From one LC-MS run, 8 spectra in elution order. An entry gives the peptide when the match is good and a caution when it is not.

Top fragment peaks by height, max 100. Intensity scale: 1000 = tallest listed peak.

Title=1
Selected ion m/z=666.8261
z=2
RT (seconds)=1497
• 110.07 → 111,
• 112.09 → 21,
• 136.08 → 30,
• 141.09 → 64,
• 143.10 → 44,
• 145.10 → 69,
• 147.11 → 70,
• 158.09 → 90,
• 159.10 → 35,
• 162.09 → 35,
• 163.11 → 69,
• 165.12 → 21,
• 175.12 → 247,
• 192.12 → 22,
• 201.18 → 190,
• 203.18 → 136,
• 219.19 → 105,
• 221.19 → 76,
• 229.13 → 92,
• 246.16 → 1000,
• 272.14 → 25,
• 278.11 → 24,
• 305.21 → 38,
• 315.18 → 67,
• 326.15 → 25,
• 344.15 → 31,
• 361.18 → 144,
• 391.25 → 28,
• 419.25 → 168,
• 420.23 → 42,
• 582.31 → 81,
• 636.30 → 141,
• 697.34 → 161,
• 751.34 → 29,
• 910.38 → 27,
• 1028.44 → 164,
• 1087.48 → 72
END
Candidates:
1. [+304.2054]-NYDFQN[+0.9840]AR: 99%
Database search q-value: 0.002
Peak annotations: y1 at 175.12, y2 at 246.16, y3 at 361.18, y5 at 636.30, y6 at 751.34, b1 at 419.25, b2 at 582.31, b3 at 697.34, b6 at 1087.48, y1-NH3 at 158.09, y2-NH3 at 229.13, y3-NH3 at 344.15, a1 at 391.25, immonium R-NH3 at 112.09, immonium Y at 136.08

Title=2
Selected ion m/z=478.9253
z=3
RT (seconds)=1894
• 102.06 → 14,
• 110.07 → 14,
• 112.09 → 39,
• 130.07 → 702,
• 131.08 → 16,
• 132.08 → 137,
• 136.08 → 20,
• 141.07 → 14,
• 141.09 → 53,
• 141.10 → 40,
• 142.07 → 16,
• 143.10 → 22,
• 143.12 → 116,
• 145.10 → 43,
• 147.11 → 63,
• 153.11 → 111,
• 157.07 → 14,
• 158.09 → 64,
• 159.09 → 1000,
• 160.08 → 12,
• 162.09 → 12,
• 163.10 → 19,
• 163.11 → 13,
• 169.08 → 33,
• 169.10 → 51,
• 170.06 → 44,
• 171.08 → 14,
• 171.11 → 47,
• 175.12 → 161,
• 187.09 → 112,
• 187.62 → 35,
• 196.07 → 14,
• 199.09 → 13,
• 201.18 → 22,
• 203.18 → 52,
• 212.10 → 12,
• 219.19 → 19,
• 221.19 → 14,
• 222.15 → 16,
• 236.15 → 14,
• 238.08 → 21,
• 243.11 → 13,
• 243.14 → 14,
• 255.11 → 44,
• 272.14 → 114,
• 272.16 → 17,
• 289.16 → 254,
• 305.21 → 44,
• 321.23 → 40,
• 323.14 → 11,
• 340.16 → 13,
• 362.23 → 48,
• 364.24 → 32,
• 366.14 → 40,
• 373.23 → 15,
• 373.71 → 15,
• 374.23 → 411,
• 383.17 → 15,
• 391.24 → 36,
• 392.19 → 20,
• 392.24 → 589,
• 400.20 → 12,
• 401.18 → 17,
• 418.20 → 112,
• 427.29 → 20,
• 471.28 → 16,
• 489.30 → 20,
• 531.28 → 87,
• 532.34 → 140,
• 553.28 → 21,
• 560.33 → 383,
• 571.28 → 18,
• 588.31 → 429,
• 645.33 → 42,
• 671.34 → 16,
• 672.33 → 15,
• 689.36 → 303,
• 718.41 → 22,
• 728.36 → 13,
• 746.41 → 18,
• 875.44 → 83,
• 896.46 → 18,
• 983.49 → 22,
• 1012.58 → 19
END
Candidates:
1. [+304.2054]-SPAWTGIENR: 99%
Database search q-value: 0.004
Peak annotations: y1 at 175.12, y2 at 289.16, y3 at 418.20, y4 at 531.28, y5 at 588.31, y6 at 689.36, y7 at 875.44, b1 at 392.24, b2 at 489.30, b3 at 560.33, b4 at 746.41, y1-NH3 at 158.09, y2-NH3 at 272.14, y3-H2O at 400.20, y3-NH3 at 401.18, y5-NH3 at 571.28, y6-H2O at 671.34, y6-NH3 at 672.33, b2-H2O at 471.28, a3 at 532.34, int(PA-CO) at 141.10, int(GI-CO) at 143.12, int(PA) at 169.10, int(GI) at 171.11, int(IE) at 243.14, int(TGI) at 272.16, immonium E at 102.06, immonium R-NH3 at 112.09, immonium W at 159.09

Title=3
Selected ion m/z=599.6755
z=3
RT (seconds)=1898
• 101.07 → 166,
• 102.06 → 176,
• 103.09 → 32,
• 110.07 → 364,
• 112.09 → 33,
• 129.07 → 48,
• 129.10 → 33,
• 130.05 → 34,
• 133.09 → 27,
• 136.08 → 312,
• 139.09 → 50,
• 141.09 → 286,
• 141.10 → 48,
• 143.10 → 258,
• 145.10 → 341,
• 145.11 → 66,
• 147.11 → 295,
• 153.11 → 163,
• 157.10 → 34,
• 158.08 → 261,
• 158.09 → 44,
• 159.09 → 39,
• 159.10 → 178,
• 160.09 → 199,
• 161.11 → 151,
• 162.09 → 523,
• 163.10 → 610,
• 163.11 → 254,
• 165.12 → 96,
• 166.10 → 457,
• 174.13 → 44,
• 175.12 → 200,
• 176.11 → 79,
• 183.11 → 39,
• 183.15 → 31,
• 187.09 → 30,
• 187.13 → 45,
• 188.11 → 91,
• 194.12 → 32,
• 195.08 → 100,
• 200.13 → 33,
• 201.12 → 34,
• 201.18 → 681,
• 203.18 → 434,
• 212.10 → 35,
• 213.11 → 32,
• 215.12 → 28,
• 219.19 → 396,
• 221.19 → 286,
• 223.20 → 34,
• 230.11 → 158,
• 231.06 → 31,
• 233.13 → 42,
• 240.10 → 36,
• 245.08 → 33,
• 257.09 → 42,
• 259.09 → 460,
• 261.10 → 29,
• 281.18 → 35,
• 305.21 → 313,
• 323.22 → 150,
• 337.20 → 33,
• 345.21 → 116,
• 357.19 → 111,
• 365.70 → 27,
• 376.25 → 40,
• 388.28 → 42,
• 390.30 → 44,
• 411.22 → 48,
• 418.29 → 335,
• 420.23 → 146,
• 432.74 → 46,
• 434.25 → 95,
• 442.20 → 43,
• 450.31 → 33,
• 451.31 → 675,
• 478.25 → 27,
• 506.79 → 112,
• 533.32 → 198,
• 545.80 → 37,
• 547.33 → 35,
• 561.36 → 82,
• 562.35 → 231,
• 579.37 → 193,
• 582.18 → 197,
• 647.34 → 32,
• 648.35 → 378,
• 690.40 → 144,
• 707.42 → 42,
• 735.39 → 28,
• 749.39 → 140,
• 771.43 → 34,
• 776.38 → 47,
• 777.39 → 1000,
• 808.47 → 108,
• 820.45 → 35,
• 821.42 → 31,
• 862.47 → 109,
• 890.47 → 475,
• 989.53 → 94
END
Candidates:
1. [+304.2054]-IDDEIVTQQK[+304.2054]: 99%
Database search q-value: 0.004
Peak annotations: y1 at 451.31, y2 at 579.37, y3 at 707.42, y4 at 808.47, b1 at 418.29, b2 at 533.32, b3 at 648.35, b4 at 777.39, b5 at 890.47, b6 at 989.53, y2-NH3 at 562.35, y3-NH3 at 690.40, a1 at 390.30, a4 at 749.39, a5 at 862.47, immonium Q at 101.07, immonium E at 102.06, intact tag at 305.21

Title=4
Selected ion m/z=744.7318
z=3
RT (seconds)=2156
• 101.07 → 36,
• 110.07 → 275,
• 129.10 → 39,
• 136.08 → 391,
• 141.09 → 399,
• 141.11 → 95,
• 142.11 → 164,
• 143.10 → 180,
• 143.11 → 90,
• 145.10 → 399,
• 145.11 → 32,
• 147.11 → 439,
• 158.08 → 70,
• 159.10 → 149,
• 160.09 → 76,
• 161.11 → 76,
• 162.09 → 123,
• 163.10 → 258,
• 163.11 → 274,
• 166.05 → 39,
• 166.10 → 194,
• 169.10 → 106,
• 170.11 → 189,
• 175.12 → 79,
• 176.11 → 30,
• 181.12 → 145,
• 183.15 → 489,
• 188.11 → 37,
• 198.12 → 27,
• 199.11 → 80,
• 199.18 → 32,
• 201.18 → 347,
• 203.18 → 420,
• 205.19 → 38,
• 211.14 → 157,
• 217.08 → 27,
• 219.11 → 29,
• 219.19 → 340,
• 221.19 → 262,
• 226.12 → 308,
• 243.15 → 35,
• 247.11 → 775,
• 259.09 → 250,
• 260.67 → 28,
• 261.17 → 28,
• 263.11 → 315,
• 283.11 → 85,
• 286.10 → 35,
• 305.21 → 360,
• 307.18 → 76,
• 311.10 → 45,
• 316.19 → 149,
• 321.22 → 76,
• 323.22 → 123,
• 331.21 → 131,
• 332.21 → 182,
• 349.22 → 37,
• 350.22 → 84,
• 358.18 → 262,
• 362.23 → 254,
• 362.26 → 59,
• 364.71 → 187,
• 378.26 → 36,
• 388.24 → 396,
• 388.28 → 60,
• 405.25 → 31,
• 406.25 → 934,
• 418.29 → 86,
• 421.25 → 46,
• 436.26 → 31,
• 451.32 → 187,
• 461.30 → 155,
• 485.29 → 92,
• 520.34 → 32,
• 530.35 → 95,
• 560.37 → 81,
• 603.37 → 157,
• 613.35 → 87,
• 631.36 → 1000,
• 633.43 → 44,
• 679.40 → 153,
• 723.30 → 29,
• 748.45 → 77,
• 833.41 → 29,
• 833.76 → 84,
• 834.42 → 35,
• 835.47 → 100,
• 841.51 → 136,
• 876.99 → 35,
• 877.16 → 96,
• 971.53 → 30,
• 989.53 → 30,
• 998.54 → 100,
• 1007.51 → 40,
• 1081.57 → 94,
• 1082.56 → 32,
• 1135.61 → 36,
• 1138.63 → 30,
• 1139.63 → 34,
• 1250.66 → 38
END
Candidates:
1. [+304.2054]-TPQPIM[+15.9949]YSDTVK[+304.2054]PM: 80%
Peak annotations: y2 at 247.11, y3 at 679.40, y7 at 1081.57, b1 at 406.25, b3 at 631.36, b5 at 841.51, b2-H2O at 485.29, b3-H2O at 613.35, b6-NH3 at 971.53, a1 at 378.26, a3 at 603.37, int(PIM[+15.9949]) at 358.18, immonium Q at 101.07, immonium Y at 136.08, intact tag at 305.21

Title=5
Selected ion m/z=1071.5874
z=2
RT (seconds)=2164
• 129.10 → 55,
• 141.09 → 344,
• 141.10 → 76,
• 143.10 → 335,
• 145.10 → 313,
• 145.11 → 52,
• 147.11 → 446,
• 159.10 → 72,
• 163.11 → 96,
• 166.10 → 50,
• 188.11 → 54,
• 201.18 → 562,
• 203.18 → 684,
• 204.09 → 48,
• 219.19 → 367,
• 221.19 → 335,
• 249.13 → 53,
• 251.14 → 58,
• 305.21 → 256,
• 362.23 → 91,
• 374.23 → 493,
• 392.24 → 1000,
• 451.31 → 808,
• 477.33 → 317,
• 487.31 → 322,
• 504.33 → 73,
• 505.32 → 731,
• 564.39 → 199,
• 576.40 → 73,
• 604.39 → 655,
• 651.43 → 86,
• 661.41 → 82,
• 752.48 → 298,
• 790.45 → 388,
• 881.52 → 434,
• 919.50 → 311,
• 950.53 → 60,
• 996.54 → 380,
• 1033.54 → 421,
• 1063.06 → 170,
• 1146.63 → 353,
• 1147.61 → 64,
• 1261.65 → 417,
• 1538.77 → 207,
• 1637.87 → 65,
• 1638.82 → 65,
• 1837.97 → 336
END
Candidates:
1. [+304.2054]-SIVGEENLN[+0.9840]ETSLK[+304.2054]: 99%
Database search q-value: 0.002
Peak annotations: y1 at 451.31, y2 at 564.39, y3 at 651.43, y4 at 752.48, y5 at 881.52, y6 at 996.54, y11 at 1538.77, b1 at 392.24, b2 at 505.32, b3 at 604.39, b4 at 661.41, b5 at 790.45, b6 at 919.50, b7 at 1033.54, b8 at 1146.63, b9 at 1261.65, b2-H2O at 487.31, a2 at 477.33, a3 at 576.40, prec-NH3++ at 1063.06

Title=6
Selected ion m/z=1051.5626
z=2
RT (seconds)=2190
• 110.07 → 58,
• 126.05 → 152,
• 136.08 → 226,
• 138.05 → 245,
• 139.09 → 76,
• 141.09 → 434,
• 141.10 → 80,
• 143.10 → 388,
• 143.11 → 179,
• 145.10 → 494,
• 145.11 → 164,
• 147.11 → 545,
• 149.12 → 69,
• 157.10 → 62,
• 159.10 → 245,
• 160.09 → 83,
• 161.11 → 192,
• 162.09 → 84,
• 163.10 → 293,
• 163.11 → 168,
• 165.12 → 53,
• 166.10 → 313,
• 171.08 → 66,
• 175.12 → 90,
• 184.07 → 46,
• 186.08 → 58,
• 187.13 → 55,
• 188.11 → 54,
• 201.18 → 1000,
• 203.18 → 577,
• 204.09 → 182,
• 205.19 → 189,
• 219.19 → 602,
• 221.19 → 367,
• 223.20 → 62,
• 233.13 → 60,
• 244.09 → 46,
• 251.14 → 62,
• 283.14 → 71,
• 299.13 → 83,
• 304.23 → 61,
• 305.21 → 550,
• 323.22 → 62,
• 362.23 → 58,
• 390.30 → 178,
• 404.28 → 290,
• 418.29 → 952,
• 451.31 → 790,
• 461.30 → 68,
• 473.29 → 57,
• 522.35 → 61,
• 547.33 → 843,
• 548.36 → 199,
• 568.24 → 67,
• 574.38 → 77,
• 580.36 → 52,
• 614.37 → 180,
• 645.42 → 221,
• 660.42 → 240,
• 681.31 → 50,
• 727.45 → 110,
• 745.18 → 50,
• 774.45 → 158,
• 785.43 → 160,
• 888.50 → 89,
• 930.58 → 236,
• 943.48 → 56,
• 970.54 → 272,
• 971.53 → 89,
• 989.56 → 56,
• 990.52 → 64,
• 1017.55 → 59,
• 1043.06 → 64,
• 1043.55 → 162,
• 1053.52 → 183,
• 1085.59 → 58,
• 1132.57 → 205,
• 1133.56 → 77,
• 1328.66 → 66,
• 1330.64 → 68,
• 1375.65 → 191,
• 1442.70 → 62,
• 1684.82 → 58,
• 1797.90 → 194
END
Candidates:
1. [+304.2054]-IEINNEN[+0.9840]GGELYK[+304.2054]: 99%
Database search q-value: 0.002
Peak annotations: y1 at 451.31, y2 at 614.37, y3 at 727.45, y6 at 970.54, y7 at 1085.59, y9 at 1328.66, y10 at 1442.70, y12 at 1684.82, b1 at 418.29, b2 at 547.33, b3 at 660.42, b4 at 774.45, b5 at 888.50, b6 at 1017.55, b7 at 1132.57, b10 at 1375.65, a1 at 390.30, prec-NH3++ at 1043.06, immonium Y at 136.08, intact tag at 305.21

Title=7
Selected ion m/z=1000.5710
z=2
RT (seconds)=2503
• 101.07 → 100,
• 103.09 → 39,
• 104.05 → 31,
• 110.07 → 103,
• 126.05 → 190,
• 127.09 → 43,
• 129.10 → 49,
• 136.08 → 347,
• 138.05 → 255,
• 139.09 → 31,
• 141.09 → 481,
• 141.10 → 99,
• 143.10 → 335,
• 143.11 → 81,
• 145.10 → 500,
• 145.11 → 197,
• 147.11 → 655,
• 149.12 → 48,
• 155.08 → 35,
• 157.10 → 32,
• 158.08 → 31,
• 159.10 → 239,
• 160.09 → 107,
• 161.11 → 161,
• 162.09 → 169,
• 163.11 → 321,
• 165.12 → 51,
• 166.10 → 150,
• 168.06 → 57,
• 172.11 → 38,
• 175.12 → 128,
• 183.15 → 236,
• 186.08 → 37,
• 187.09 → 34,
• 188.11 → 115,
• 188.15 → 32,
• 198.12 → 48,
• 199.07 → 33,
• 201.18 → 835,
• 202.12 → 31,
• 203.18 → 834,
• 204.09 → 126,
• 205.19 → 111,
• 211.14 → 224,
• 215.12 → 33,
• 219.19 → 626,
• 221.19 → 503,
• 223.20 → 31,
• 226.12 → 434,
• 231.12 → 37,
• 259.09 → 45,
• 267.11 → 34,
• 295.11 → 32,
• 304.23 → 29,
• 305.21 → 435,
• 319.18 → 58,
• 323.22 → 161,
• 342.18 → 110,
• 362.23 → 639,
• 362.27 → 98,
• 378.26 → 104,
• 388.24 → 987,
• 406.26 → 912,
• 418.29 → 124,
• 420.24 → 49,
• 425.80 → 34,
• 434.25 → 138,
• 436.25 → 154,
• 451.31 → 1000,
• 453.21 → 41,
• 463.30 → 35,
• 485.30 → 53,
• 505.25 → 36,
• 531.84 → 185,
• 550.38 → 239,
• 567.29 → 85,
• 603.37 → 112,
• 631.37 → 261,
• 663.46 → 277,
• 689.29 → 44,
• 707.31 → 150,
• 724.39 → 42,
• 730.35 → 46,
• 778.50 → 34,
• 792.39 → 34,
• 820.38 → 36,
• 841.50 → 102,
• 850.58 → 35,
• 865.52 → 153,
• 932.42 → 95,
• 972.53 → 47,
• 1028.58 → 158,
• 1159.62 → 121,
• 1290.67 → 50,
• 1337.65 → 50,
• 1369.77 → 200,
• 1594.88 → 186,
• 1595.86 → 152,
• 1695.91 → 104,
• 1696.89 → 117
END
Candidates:
1. [+304.2054]-TPQPIMYSDLVK[+304.2054]: 99%
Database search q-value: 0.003
Peak annotations: y1 at 451.31, y2 at 550.38, y3 at 663.46, y4 at 778.50, y5 at 865.52, y6 at 1028.58, y7 at 1159.62, y9 at 1369.77, y11 at 1594.88, b1 at 406.26, b3 at 631.37, b5 at 841.50, b6 at 972.53, b9 at 1337.65, b2-H2O at 485.30, a1 at 378.26, a3 at 603.37, int(PIM) at 342.18, int(PQPI) at 436.25, int(PQPIM) at 567.29, int(PQPIMY) at 730.35, immonium Q at 101.07, immonium M at 104.05, immonium Y at 136.08, intact tag at 305.21

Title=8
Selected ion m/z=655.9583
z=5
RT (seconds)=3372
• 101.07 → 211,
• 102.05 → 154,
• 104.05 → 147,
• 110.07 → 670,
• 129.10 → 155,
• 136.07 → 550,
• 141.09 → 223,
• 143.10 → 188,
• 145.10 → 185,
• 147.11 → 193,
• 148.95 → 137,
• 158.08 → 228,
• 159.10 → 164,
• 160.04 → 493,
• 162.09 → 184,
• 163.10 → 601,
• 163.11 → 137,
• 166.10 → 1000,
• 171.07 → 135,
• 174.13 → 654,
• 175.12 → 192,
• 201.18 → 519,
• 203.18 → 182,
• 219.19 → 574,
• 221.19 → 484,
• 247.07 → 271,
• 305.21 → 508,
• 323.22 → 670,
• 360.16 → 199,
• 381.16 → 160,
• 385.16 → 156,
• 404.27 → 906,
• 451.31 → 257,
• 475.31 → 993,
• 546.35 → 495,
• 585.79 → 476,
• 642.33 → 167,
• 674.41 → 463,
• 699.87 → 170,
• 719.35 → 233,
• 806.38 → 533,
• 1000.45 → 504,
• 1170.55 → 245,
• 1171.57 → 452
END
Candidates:
1. [+304.2054]-VAAQLK[+304.2054]EEGVN[+0.9840]MIIAVGHSGIQMDR: 75%
2. [+304.2054]-VAAQLK[+304.2054]EEGVNMIIAVGHSGIQMDR via the M+1 peak: 15%
The 1 Da shift has two readings: isotope or deamidation.
Peak annotations (first sequence): y1 at 175.12, y6 at 719.35, y7 at 806.38, y9 at 1000.45, y11 at 1170.55, y11++ at 585.79, y12++ at 642.33, b1 at 404.27, b2 at 475.31, b3 at 546.35, b4 at 674.41, immonium Q at 101.07, immonium E at 102.05, immonium M at 104.05, immonium H at 110.07

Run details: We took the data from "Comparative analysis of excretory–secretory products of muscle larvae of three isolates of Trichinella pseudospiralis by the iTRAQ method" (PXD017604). The sample under study is from Trichinella pseudospiralis. Conditions of this sample: material: excretory-secretory products of muscle larvae; time: muscle larva stage; isolates mixed: USA, Australia, Russia (2 channels each). The enzyme used for digestion was trypsin. Measured on Q Exactive.